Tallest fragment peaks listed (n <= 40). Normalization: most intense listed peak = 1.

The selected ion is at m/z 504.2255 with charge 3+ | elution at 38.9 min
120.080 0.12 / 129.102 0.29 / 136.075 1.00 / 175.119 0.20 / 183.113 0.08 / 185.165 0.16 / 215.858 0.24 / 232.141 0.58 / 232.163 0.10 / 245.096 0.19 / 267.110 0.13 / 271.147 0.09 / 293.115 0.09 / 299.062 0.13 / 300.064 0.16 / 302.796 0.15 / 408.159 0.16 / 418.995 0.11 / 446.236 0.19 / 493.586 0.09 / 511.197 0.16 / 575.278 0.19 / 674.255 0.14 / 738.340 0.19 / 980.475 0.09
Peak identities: 136.075 [Y immonium]; 175.119 [y1+]; 232.141 [y2+]; 245.096 [internal-PM[Oxidation]]; 267.110 [b2+]; 293.115 [internal-YE]; 408.159 [internal-PM[Oxidation]Y]; 446.236 [y4+]; 511.197 [b4+]; 575.278 [y5+]; 674.255 [b5+]; 738.340 [y6+]
Best hit: EHPM[Oxidation]YVYEVDGR (confidence 99%)
Formula: C66H95N17O22S; Precursor error: -0.8 ppm; Explained intensity: 64%; Bonds covered: 8 of 11; Neutral mass: 1509.655 Da; Peptide ends: one end was not made by the enzyme; Residues whose order the peaks leave open: E1-H2, P3-M4, V9-D10

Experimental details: The sample: material: conidial surface peptides (trypsin shaving); medium: potato dextrose agar. Proteolytic enzyme: trypsin. Acquisition was done on Q Exactive HF.